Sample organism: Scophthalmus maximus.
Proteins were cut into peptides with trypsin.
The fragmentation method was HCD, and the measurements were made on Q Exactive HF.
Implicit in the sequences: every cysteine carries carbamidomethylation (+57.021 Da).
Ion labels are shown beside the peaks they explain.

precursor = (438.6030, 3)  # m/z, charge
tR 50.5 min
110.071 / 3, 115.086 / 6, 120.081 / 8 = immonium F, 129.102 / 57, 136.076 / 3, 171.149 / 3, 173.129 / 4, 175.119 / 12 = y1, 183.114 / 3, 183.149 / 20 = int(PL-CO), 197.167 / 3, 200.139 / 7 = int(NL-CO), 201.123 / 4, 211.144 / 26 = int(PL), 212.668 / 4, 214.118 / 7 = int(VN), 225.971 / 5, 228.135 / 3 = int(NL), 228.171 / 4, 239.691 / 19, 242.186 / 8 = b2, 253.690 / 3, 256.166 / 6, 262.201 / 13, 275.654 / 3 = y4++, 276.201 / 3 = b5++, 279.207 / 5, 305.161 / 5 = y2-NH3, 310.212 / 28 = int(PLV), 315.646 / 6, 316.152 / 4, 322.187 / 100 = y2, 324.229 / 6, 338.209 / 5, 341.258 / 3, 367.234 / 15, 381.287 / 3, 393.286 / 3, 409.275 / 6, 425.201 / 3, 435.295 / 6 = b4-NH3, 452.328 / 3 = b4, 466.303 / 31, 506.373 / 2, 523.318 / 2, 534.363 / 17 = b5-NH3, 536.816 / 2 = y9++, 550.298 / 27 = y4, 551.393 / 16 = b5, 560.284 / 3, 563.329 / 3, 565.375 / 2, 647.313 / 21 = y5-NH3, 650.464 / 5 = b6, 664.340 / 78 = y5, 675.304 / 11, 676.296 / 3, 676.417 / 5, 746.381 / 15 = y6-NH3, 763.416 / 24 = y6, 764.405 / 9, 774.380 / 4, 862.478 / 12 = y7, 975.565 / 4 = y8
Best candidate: LKPLVVNLDFR
Assignment confidence: 0.98
Alternatives: nothing close
Chemical formula: C62H104N16O15
Monoisotopic mass: 1312.7867 Da
Cleavages seen: 8 of 10
Observed mass: 1312.787 Da